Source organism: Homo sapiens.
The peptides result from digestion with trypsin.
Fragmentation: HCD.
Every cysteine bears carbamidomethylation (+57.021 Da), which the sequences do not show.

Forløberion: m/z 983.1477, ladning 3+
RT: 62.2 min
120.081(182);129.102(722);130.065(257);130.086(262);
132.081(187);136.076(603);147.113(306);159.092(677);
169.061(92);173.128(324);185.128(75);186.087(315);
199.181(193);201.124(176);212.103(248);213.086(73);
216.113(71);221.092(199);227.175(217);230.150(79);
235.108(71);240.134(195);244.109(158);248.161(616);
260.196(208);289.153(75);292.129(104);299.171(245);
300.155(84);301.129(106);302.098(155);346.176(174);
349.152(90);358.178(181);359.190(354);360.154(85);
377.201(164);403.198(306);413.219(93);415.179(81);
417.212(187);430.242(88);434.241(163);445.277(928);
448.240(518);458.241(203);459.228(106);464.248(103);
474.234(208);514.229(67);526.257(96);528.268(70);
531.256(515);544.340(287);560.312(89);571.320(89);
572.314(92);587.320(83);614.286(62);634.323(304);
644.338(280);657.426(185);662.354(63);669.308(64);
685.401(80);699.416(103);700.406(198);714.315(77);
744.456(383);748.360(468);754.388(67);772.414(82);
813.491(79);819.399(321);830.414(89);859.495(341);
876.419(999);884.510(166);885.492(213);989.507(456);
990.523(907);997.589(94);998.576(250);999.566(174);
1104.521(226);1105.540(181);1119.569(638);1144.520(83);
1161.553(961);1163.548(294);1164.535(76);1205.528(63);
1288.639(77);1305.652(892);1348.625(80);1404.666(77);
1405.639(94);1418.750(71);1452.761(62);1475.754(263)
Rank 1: GQKPN[Deamidated]FVIILADDMGWGDLGANWAETK
Confidence: 0.95
Elemental formula: C133H199N33O41S
Error: -0.3 ppm
Intensity explained: 41%
Bond coverage: 17 of 26
From protein: Arylsulfatase G (ARSG, Q96EG1)
Residues: 33-59
Protein's organism: Homo sapiens
Order not shown by the fragments: G1-Q2, K3-N5, F6-V7, L10-M14, G15-W16
Assignments:
147.113	y_1
248.161	y_2
377.201	y_3
448.240	y_4
634.323	y_5
748.360	y_6
819.399	y_7
876.419	y_8
989.507	y_9
1104.521	y_10
1161.553	y_11
1404.666	y_13
186.087	b_2
526.257	b_5
772.414	b_7
885.492	b_8
998.576	b_9
129.102	y_1-H2O
130.086	y_1-NH3
230.150	y_2-H2O
359.190	y_3-H2O
216.113	y_4-NH3²⁺
1144.520	y_11-NH3
169.061	b_2-NH3
754.388	b_7-H2O
434.241	b_8-H2O²⁺
300.155	int(LAD)
301.129	int(GWG)
302.098	int(ADD)
360.154	int(PN[Deamidated]F)
459.228	int(PN[Deamidated]FV)
120.081	immonium F
159.092	immonium W